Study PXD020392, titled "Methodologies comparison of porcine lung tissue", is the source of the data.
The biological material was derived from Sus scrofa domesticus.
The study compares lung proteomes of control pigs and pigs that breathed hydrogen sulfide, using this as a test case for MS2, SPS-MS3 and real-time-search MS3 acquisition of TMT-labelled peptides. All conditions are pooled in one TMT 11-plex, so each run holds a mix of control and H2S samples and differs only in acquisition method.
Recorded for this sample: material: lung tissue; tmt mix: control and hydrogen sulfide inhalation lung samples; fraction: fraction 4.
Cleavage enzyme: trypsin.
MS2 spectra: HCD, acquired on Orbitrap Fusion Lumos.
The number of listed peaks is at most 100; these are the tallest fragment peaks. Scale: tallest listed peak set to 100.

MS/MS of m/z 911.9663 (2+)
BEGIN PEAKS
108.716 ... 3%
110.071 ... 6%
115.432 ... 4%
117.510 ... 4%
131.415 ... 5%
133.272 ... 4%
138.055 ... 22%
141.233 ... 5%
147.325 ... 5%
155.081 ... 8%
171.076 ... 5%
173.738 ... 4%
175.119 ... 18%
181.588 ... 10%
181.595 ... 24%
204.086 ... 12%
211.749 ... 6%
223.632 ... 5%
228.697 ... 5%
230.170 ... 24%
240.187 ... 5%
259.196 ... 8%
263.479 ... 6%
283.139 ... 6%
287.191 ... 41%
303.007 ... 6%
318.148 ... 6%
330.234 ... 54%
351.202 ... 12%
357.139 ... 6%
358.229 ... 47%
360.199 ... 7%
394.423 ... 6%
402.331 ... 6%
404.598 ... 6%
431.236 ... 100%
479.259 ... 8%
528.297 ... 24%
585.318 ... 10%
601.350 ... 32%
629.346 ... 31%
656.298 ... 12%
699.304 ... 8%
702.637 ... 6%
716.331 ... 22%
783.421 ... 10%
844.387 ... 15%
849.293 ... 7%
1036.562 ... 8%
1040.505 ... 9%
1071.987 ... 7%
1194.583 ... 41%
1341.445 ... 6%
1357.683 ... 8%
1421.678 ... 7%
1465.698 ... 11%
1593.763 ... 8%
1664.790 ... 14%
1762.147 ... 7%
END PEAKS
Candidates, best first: {"(tmt)-GAP(ox)GTPGPVGAP(ox)GDAGQR": "moderate, 75%"}
Observed mass: 1821.918 Da
Fragment matches:
155.081	internal-PG
171.076	internal-P(ox)G
175.119	y1
230.170	tag ion
259.196	a1
287.191	b1
330.234	a2
351.202	internal-PGPV
357.139	internal-AP(ox)GD
358.229	b2
360.199	y3
431.236	y4
479.259	internal-PGPVGA
528.297	b4
601.350	a5
629.346	b5
699.304	y7-NH3
716.331	y7
783.421	b7
844.387	y9
1036.562	b10
1040.505	y11
1194.583	y13
1465.698	y16